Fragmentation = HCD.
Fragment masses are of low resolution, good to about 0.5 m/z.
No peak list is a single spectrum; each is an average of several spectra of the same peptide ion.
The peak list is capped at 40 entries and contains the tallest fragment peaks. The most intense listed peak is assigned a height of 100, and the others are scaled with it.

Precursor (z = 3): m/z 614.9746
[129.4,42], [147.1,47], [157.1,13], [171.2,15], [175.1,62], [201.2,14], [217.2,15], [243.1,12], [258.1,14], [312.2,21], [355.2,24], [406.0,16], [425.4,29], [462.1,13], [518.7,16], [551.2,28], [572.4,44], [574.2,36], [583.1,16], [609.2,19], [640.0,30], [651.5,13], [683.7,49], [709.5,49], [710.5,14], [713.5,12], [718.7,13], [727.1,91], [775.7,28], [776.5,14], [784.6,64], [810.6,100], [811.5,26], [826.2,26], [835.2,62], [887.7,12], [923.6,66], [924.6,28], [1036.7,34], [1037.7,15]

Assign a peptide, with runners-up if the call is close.
SSTDSSNQLITHFLHR - 99%

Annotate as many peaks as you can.
147.1 [a2], 157.1 [b2-H2O or y1-H2O], 175.1 [b2 or y1], 258.1 [b3-H2O], 312.2 [y2], 355.2 [y5++], 406.0 [y6++], 425.4 [y3], 518.7 [y8++], 572.4 [y4], 583.1 [y9++], 609.2 [p-H2O+++], 640.0 [y10++], 683.7 [y11++], 709.5 [y5], 710.5 [y5 isotope], 727.1 [y12++], 775.7 [y13-H2O++], 784.6 [y13++], 810.6 [y6], 811.5 [y6 isotope], 826.2 [y14-H2O++ or b15-H2O++], 835.2 [y14++ or b15++], 923.6 [y7], 924.6 [y7 isotope], 1036.7 [y8], 1037.7 [y8 isotope]

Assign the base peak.
That's y6 at m/z 810.6, in other words the last 6 residues (THFLHR), charge 1+.

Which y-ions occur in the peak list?
y2, y3, y4, y5, y6, y7, y8, y9, y10, y11, y12 and y13.

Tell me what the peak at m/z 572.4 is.
m/z 572.4 is y4: the last 4 residues (FLHR), charge 1+.